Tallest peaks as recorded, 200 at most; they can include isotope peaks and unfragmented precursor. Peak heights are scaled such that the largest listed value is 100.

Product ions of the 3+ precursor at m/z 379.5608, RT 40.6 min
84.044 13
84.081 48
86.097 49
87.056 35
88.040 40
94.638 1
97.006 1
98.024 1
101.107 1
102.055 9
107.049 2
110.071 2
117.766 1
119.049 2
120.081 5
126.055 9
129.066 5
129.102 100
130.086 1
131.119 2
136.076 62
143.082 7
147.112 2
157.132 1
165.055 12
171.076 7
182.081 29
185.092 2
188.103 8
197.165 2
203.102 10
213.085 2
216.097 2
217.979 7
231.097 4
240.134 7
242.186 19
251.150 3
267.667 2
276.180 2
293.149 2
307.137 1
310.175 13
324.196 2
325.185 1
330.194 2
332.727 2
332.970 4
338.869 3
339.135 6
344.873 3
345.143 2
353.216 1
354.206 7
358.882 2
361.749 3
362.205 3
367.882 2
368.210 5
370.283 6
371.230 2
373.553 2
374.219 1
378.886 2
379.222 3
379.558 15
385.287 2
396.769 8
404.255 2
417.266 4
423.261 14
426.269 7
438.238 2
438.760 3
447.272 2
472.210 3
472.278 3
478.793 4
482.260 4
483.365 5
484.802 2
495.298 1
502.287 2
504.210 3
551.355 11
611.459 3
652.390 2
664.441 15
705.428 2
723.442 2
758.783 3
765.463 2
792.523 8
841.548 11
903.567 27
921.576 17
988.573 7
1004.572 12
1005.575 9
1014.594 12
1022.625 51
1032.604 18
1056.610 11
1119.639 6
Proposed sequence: NTEKLKLKY (99%)
PTMs: none | Monoisotopic mass: 1135.6601 Da | Error: +0.4 ppm | Matched intensity: 55% | Cleavages seen: 8 of 8 | Order taken from the database: none
Identified fragments:
84.044: Imm-E-H2O
84.081: Imm-K-NH3
86.097: Imm-L/I
87.056: a(1)+
101.107: Imm-K
102.055: Imm-E
136.076: Imm-Y
182.081: y(1)+
188.103: a(2)+
203.102: int TE-CO
213.085: int TE-H2O
216.097: b(2)+
231.097: int TE
242.186: int KL
267.667: y(4)-NH3++
276.180: y(4)++
293.149: y(2)-NH3+
310.175: y(2)+
332.727: y(5)++
345.143: b(3)+
353.216: int EKL-H2O
370.283: int KLK
371.230: int EKL
373.553: precursor-H2O+++
379.558: precursor+++
396.769: y(6)++
423.261: y(3)+
472.278: int TEKL
483.365: int KLKL
551.355: y(4)+
664.441: y(5)+
792.523: y(6)+
903.567: y(7)-H2O+
921.576: y(7)+
1022.625: y(8)+

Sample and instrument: Sample organism: Homo sapiens. Sample conditions: extract: MHC class I immunoprecipitated peptides. Data were acquired on peptides that had not been treated with a protease. The data come from orbitrap.